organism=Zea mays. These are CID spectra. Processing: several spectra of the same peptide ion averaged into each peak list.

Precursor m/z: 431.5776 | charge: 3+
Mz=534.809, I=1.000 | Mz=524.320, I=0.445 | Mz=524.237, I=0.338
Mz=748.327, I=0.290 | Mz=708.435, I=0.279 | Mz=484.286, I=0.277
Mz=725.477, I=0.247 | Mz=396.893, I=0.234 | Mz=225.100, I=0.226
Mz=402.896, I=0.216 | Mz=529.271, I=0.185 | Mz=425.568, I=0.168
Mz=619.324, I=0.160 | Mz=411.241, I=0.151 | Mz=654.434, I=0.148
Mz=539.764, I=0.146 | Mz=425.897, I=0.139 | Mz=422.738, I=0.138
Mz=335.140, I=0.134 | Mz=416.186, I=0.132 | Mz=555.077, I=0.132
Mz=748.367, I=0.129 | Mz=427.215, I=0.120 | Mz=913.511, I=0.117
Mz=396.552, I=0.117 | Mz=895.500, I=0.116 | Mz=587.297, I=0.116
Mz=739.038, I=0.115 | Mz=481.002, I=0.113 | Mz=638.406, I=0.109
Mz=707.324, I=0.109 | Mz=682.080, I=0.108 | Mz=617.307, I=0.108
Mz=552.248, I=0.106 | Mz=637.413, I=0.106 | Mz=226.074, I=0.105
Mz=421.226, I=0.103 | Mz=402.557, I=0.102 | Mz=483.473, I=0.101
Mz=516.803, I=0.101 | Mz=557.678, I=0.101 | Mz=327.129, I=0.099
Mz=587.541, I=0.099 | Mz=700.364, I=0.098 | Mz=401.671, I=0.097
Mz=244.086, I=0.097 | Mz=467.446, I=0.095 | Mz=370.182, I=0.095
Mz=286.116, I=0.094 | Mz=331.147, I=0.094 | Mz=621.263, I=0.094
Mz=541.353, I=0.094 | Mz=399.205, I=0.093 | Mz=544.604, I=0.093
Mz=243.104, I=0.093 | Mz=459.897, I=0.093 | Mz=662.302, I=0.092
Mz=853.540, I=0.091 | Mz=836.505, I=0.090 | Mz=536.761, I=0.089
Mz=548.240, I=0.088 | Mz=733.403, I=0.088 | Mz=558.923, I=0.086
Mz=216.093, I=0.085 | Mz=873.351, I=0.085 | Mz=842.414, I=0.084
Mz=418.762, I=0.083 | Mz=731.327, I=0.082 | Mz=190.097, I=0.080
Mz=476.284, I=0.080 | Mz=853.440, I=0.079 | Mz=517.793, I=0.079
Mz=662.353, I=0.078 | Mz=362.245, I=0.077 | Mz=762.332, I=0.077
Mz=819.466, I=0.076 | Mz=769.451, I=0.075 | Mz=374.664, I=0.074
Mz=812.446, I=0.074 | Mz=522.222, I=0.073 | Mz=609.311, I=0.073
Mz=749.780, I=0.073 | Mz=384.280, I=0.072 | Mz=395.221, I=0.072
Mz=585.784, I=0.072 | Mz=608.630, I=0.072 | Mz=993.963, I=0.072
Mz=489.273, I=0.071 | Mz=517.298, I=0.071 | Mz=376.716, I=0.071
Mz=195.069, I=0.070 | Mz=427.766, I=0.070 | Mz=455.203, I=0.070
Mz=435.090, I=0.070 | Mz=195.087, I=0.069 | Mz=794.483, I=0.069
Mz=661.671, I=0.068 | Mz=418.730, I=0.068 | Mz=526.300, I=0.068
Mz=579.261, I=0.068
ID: SHTNQALLRPR
Estimated confidence: very strong
Modifications: none; Chemical formula: C54H93N21O16; Theoretical neutral mass: 1291.7109 Da; Explained intensity: 30%; Order taken from the database: S1-H2, L8-R11
Fragment annotation:
541.353  y4
654.434  y5 +L
725.477  y6 +A
853.540  y7 +Q
484.286  y8++ +N
534.809  y9++ +T
225.100  b2 +SH
411.241  y3-NH3
524.320  y4-NH3
637.413  y5-NH3
708.435  y6-NH3
836.505  y7-NH3
418.762  y7-NH3++
526.300  y9-NH3++
621.263  b6-H2O
425.568  parent-H2O+++
425.897  parent-NH3+++